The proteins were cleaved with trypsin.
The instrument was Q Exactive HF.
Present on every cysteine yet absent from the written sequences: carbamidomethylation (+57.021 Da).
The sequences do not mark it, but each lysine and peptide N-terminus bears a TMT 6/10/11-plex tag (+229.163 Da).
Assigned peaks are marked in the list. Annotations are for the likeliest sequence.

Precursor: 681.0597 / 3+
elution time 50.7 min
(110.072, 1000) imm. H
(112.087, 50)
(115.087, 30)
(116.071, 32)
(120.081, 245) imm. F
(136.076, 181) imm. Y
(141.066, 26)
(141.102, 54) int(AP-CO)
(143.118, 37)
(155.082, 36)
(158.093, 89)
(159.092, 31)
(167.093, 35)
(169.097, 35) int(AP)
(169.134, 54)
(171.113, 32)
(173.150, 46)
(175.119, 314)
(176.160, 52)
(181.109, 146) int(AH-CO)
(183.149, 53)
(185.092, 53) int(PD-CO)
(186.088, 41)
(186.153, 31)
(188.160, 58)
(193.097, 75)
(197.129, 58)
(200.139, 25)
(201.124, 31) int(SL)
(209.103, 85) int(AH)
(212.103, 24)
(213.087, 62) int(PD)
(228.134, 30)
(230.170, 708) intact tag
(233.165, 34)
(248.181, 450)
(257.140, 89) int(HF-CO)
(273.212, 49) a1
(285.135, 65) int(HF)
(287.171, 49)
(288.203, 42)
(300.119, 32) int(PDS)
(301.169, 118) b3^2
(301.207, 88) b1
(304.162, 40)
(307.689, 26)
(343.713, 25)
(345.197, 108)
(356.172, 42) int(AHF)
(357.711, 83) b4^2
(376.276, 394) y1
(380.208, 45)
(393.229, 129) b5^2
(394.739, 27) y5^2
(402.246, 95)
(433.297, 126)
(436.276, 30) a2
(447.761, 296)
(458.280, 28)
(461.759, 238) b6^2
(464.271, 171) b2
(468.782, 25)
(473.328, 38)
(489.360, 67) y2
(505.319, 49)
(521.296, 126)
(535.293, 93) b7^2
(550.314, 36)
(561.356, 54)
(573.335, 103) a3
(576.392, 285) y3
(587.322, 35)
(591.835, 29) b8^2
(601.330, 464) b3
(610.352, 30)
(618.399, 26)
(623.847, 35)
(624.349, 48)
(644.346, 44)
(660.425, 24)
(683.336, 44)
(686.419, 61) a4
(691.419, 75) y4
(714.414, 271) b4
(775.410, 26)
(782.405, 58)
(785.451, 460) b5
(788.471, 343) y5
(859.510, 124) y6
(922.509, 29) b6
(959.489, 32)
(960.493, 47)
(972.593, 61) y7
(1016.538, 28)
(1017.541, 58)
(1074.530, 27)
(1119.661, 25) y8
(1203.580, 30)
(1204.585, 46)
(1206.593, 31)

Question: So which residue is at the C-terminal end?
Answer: K, lysine.

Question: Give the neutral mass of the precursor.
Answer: Evaluating 3 × (m/z − 1.00728) gives 2040.157 Da.

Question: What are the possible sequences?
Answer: AYHIAHFLAPDSLK
How sure: 0.99
Alternative assignments: none
Looks chimeric with: DIEGLSDNLR/2 at m/z 680.87, with 175.119 is y1, 288.203 is y2, 402.246 is y3, 458.280 is b2, 587.322 is b3, 644.346 is b4, 959.489 is b7, 1016.538 is y9